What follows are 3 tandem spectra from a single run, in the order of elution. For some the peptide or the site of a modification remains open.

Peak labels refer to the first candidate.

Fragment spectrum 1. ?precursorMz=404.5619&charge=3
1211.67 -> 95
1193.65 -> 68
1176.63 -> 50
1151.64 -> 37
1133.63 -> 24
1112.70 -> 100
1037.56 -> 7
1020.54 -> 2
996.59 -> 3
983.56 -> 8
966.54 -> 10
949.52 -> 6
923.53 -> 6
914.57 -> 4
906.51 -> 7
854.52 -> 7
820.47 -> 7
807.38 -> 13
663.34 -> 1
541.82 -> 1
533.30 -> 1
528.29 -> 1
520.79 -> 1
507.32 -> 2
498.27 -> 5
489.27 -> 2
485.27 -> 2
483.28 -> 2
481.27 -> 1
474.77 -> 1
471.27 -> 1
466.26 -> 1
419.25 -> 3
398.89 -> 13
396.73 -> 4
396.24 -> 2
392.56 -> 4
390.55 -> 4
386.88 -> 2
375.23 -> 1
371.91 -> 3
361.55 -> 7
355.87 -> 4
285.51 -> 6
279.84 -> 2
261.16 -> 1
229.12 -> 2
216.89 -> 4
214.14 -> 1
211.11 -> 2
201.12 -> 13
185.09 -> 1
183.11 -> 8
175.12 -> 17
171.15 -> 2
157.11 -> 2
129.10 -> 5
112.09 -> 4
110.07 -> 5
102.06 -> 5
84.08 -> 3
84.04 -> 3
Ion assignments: -
Peptide call: no peptide assigned

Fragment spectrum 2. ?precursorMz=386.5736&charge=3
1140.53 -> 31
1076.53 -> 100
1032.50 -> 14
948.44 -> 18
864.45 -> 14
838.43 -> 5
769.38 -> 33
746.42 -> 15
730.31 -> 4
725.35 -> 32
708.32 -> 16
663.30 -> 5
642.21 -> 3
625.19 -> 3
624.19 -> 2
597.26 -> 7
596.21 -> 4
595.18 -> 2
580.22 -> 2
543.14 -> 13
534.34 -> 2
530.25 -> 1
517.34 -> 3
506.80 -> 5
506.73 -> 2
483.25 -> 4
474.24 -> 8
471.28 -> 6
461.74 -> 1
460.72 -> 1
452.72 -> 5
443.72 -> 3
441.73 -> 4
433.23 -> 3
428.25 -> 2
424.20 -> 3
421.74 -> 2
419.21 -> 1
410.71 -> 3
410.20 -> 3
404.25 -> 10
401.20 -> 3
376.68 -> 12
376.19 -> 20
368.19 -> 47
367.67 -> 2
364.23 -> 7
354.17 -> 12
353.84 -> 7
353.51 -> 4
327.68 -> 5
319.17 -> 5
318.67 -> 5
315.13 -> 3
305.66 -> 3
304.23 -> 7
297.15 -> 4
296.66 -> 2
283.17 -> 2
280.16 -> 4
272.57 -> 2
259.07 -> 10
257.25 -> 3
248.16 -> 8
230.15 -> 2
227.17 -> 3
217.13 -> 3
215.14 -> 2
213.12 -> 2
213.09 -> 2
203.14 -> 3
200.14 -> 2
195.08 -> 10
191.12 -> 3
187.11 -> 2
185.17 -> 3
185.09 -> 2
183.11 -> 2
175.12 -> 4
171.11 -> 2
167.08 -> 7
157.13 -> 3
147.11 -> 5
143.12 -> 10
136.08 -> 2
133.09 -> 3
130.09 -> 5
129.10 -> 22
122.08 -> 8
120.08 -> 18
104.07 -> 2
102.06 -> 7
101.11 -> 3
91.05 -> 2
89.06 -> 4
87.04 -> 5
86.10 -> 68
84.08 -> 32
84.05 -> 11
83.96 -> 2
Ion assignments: -
Peptide call: unidentified

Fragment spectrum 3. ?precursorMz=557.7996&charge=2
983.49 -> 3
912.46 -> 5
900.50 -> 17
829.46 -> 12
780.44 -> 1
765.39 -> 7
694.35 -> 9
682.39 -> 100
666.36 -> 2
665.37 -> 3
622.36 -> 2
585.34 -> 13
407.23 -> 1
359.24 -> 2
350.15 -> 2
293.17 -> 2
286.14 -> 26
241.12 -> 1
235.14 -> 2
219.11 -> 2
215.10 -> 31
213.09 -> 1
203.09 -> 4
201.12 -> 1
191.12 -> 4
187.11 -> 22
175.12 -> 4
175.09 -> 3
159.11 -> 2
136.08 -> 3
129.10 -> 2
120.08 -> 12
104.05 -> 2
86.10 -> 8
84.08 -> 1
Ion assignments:
ion	m/z
y6	682.39
y7	829.46
y8	900.50
b2	215.10
b3	286.14
y6-17	665.37
a2	187.11
internal AF-28	191.12
internal AF	219.11
L/I immonium	86.10
F immonium	120.08
Peptide call: DVAFSVNHLL
How sure: 0.75
Competing matches: something unlisted, probability 0.25

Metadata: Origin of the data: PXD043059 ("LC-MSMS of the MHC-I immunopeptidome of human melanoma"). The biological material was derived from Homo sapiens. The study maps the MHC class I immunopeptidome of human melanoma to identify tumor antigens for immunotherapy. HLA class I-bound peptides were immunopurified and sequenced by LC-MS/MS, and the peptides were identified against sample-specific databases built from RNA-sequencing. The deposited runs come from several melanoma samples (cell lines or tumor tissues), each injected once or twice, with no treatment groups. Experimental condition: extract: MHC class I immunoprecipitated peptides. Keep in mind that nobody digested this sample with a protease before measuring it. Which instrument? orbitrap.